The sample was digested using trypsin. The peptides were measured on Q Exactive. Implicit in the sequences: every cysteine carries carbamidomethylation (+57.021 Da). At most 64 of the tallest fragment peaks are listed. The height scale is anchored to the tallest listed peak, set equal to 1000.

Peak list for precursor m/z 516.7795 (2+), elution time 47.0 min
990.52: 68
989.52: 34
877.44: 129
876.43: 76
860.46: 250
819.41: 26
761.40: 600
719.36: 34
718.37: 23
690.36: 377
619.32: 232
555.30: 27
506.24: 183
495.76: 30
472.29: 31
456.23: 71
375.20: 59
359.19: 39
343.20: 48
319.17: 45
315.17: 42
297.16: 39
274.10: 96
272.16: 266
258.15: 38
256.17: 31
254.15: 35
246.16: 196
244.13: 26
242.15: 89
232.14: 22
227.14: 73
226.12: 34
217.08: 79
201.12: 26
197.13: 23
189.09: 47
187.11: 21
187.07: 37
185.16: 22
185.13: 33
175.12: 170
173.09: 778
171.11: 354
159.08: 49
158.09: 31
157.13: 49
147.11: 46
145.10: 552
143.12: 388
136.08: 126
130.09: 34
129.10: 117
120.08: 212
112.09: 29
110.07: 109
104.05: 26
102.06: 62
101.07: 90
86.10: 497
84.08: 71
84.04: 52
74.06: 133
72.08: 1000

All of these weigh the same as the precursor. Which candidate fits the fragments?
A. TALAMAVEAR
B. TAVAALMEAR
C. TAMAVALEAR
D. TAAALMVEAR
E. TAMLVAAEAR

It's B: TAVAALMEAR. b and y ions matched: 5 for A, 11 for B, 5 for C, 7 for D and 5 for E.

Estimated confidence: almost certain, 99%
Ion assignments: 175.12 is y1 +R, 246.16 is y2 +A, 375.20 is y3 +E, 506.24 is y4 +M, 619.32 is y5 +L, 690.36 is y6 +A, 761.40 is y7 +A, 860.46 is y8 +V, 173.09 is b2 +TA, 272.16 is b3 +V, 343.20 is b4 +A, 158.09 is y1-NH3, 254.15 is b3-H2O, 74.06 is a1, 145.10 is a2, 157.13 is AL-CO internal, 185.13 is AL internal, 242.15 is AVA internal, 256.17 is AAL internal, 72.08 is immonium V, 84.04 is immonium E-H2O, 86.10 is immonium L/I, 102.06 is immonium E, 104.05 is immonium M, 112.09 is immonium R-NH3
Apparently also in the isolation window: VASEGIIGTYVHSGR [z=3] - 171.11 is b2, 232.14 is y2, 258.15 is b3, 319.17 is y3, 456.23 is y4, 555.30 is y5, 819.41 is y7, 876.43 is y8, 989.52 is y9